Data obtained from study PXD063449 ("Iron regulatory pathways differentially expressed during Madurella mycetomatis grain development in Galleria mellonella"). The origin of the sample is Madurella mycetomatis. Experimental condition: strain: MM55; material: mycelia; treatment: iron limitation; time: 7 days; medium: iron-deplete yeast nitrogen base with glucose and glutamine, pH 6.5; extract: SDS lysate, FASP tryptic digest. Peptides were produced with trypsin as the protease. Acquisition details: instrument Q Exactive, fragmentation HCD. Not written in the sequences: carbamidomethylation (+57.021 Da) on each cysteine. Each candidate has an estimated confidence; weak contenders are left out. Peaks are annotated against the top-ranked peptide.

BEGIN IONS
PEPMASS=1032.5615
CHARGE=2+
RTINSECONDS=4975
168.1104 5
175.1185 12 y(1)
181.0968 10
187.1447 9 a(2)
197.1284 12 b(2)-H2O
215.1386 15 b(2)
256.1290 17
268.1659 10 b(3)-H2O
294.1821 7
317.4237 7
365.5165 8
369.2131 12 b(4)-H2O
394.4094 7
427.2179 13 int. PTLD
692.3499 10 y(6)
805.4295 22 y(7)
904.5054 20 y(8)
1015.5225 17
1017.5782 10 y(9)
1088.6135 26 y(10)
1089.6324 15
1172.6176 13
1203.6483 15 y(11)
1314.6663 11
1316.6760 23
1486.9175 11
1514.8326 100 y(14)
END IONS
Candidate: ITATYPTLDALVLNAGFQR
Assignment confidence: near certain, 99%
Mods: none
Theoretical neutral mass: 2063.1051 Da
Error: +1.6 ppm
Explained intensity: 65%
Backbone bonds with an ion: 9 of 18
From protein: Oxidoreductase DltE (MMYC01_208443, A0A175VZB4)
Protein positions: 74-92
Neutral mass: 2063.108 Da